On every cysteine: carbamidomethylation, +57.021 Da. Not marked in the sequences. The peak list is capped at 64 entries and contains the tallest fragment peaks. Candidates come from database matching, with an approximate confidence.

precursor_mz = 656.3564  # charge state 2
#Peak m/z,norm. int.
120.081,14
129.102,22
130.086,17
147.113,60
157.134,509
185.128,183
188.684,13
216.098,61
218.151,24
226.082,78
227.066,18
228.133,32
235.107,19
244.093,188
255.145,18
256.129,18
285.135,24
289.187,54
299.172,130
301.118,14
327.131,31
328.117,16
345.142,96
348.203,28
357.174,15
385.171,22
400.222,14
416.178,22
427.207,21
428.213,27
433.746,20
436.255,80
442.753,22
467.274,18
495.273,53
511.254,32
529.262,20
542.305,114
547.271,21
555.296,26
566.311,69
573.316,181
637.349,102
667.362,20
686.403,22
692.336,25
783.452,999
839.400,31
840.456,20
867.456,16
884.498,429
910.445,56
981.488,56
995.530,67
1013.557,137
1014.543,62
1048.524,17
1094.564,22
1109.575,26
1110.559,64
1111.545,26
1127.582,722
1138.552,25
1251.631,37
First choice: AINETPLHFAAK
Assignment confidence: near certain, 99%
Modified residues: none
Elemental formula: C60H94N16O17
Precursor mass error: -0.0 ppm
Backbone bonds with an ion: 10 of 11
Measured neutral mass: 1310.698 Da
Order not shown by the fragments: A1-I2
Fragment matches: y7 (783.452); y10 (1127.582); a2 (157.134); y8 (884.498); int NE (244.093); b2 (185.128); y5 (573.316); b3 (299.172); int PLHFAA (637.349); int NET (345.142); y4 (436.255); int NE-H2O (226.082); int PLHFA (566.311); y9-H2O (995.530); y10-NH3 (1110.559); int NE-CO (216.098); y1 (147.113); y3 (289.187); int PLHF (495.273); int IN (228.133); b5-H2O (511.254); int NET-H2O (327.131); int PLH (348.203); b4 (428.213); y10-H2O++ (555.296); y10-H2O (1109.575); y2 (218.151); int HF (285.135); b10 (1094.564); y8++ (442.753); y1-H2O (129.102); y6 (686.403); int HFAA (427.207); b5 (529.262); y8-H2O++ (433.746); y1-NH3 (130.086); a4 (400.222); imm. F (120.081)

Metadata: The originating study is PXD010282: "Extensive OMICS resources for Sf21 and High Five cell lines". The study's record names Spodoptera frugiperda and Trichoplusia ni. Sample conditions: strain: High Five; material: cells; extract: tryptic peptides, high pH reversed-phase prefractionated; method: MaxQuant Andromeda peak list, HCD FTMS. The sample was digested using trypsin. Peaks come from MaxQuant's processed lists, in which most multiply charged fragments are given as 1+.